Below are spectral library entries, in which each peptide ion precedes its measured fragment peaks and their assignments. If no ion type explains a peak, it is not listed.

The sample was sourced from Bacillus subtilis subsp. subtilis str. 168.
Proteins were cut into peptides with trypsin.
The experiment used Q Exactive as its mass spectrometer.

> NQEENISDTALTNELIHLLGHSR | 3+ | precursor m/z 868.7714
  102.056 7 <immonium E>
  175.121 23 <y1>
  226.083 50 <b2-NH3>
  243.110 63 <b2>
  355.126 13 <b3-NH3>
  372.153 21 <b3>
  456.236 18 <y4>
  569.319 8 <y5>
  682.402 16 <y6>
  695.395 7 <y12++>
  819.462 54 <y7>
  837.978 13 <y15++>
  930.502 8 <y17-NH3++>
  932.533 7 <y8>
  986.546 8 <y18-H2O++>
  1173.104 8 <y21-NH3++>
  1181.625 11 <y21++>
  1389.756 13 <y12>
  1876.999 100 <y17>
  2104.133 32 <y19>
Conf.: 99%

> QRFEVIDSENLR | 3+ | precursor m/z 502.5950
  102.056 5 <immonium E>
  120.081 11 <immonium F>
  158.093 2 <y1-NH3>
  175.072 9 <int DS-CO>
  175.119 20 <y1>
  201.123 4 <int EV-CO>
  203.067 5 <int DS>
  229.118 6 <int EV>
  268.142 4 <b2-NH3>
  281.142 6 <b4++>
  285.167 5 <b2>
  288.204 5 <y2>
  385.220 4 <y3-NH3>
  402.247 19 <y3>
  415.207 3 <b3-NH3>
  432.231 3 <b3>
  531.286 11 <y4>
  533.284 11 <a4>
  544.252 10 <b4-NH3>
  561.279 100 <b4>
  618.321 59 <y5>
  632.354 18 <a5>
  643.324 5 <b5-NH3>
  660.346 79 <b5>
  715.331 12 <y6-H2O>
  733.347 94 <y6>
  773.430 2 <b6>
  846.431 14 <y7>
  888.455 4 <b7>
Conf.: 99%